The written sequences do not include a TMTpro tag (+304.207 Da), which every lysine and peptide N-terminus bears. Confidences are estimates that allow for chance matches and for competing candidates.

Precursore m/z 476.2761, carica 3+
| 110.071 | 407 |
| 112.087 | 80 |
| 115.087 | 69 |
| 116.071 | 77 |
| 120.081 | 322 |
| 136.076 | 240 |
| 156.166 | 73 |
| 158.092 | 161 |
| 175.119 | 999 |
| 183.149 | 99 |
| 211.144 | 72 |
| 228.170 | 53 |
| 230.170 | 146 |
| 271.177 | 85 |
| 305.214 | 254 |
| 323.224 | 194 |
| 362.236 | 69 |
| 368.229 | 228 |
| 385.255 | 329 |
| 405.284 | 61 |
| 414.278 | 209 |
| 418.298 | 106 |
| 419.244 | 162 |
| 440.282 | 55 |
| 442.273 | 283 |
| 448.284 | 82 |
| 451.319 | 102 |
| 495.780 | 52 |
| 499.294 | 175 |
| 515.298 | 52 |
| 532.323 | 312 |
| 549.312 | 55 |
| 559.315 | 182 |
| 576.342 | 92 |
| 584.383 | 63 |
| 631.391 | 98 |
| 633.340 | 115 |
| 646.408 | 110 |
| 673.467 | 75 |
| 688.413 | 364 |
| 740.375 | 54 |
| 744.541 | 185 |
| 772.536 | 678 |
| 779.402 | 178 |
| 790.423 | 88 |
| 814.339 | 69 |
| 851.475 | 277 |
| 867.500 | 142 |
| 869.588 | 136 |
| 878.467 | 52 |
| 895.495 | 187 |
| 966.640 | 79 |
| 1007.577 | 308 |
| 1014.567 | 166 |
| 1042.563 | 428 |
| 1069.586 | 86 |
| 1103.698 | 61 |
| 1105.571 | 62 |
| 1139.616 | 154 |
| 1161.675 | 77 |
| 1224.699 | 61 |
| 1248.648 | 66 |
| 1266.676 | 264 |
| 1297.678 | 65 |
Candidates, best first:
- DRYGVFPLR [high]
Calculated mass: 1425.8053 Da
Share of listed intensity explained: 55%
Backbone bonds with an ion: 8 of 8
Protein: DNA topoisomerase 2-beta (Top2b, Q64511)
Protein positions: 488-496
Taxon: Mus musculus
Peaks accounted for: 112.087 -> Imm-R-NH3 | 120.081 -> Imm-F | 136.076 -> Imm-Y | 158.092 -> y1-NH3 | 175.119 -> y1 | 183.149 -> int(PL-CO) | 211.144 -> int(PL) | 271.177 -> y2-NH3 | 305.214 -> intact tag | 368.229 -> y3-NH3 | 385.255 -> y3 | 495.780 -> y8-NH3^2 | 515.298 -> y4-NH3 | 532.323 -> y4 | 559.315 -> b2-NH3 | 576.342 -> b2 | 631.391 -> y5 | 688.413 -> y6 | 779.402 -> b4-NH3 | 851.475 -> y7 | 867.500 -> a5 | 878.467 -> b5-NH3 | 895.495 -> b5 | 1007.577 -> y8 | 1014.567 -> a6 | 1042.563 -> b6 | 1139.616 -> b7

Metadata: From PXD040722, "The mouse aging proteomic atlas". Taxonomy: Mus musculus. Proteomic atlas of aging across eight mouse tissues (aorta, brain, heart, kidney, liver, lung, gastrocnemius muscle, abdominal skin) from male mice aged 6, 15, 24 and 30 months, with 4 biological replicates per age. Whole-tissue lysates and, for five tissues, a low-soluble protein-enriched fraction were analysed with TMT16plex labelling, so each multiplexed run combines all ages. Sample details: strain: C57BL/6J; genotype: wild type; mixed in run: ages 6, 15, 24 and 30 months. Protein digestion was performed with trypsin. Measured on Orbitrap Fusion Lumos.